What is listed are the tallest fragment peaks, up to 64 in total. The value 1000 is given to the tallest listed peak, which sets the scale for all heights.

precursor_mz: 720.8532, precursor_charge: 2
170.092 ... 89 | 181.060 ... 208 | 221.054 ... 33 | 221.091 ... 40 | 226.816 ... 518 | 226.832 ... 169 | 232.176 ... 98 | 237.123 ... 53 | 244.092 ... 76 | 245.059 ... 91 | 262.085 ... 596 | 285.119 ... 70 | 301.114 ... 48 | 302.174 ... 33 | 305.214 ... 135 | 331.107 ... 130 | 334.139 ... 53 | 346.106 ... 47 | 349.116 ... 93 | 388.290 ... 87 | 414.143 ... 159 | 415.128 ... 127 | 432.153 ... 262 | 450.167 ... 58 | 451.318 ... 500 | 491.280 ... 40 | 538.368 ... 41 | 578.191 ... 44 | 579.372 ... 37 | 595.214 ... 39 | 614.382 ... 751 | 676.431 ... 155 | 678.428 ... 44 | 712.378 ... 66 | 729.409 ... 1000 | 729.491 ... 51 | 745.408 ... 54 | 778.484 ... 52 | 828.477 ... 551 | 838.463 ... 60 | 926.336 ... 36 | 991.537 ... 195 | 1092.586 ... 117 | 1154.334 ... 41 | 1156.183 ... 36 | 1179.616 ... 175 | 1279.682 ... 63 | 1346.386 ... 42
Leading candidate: NM(+15.99)STYVDYK(+304.21)
P(correct): 0.99
Molecular formula: C57[13C]7H98N12[15N]2O21S
Theoretical neutral mass: 1439.6927 Da
Mass error: -0.6 ppm
Cleavages seen: 7 of 8
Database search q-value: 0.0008
Precursor neutral mass: 1439.692 Da
Explained peaks:
y(1) 451.318
y(2) 614.382
y(3) 729.409
y(4) 828.477
y(5) 991.537
y(6) 1092.586
y(7) 1179.616
b(2) 262.085
b(3) 349.116
b(4) 450.167
y(3)-NH3 712.378
b(2)-NH3 245.059
b(3)-CH4SO 285.119
b(3)-H2O 331.107
b(4)-H2O 432.153
b(5)-H2O 595.214
intact tag 305.214

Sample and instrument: Protein digestion was performed with trypsin. Mass spectrometer: Orbitrap Fusion Lumos.